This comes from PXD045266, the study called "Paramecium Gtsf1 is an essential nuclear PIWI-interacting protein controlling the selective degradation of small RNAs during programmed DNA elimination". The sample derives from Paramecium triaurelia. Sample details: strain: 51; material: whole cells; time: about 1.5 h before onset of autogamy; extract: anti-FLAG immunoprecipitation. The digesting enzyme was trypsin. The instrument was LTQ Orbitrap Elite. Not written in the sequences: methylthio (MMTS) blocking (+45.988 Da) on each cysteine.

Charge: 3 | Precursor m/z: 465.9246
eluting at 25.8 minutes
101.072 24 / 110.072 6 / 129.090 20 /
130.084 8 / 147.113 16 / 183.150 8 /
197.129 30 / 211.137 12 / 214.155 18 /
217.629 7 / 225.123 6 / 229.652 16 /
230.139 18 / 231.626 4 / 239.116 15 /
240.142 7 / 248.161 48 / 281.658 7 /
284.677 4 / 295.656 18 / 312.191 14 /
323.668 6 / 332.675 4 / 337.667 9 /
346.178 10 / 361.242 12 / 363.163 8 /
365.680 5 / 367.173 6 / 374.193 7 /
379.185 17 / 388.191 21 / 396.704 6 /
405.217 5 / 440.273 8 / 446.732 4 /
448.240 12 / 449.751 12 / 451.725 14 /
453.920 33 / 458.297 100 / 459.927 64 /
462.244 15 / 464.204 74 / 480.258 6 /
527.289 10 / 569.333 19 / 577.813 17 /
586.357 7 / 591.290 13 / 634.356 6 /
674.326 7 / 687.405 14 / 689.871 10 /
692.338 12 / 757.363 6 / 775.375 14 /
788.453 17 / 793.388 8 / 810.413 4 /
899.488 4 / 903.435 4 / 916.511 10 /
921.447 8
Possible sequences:
1. QITHQTTQPLTK 99%
Modified residues: none
Formula: C60H102N18O20
Theoretical neutral mass: 1394.7518 Da
Precursor mass error: +0.1 ppm
Explained intensity: 60%
Cleavages seen: 11 of 11
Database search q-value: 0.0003
Precursor neutral mass: 1394.752 Da
Stretches of unproven order: none
Marked peaks: a1 (101.07); imm. H (110.07); y1-17 (130.08); y1 (147.11); a2 (214.16); b2-17 (225.12); y4^2 (229.65); b4-18^2 (231.63); internal TH (239.12); y2 (248.16); y5-18^2 (284.68); b5-18^2 (295.66); internal PLT (312.19); b6-18^2 (346.18); y3 (361.24); internal THQ (367.17); b7-18^2 (396.70); y8-18^2 (449.75); y4 (458.30); parent-18^3 (459.93); b4-18 (462.24); b4 (480.26); y9^2 (527.29); y5-17 (569.33); y10^2 (577.81); y5 (586.36); b5-17 (591.29); y11^2 (634.36); y6 (687.41); b6-17 (692.34); y7 (788.45); b7-17 (793.39); b7 (810.41); y8-17 (899.49); y8 (916.51); b8-17 (921.45)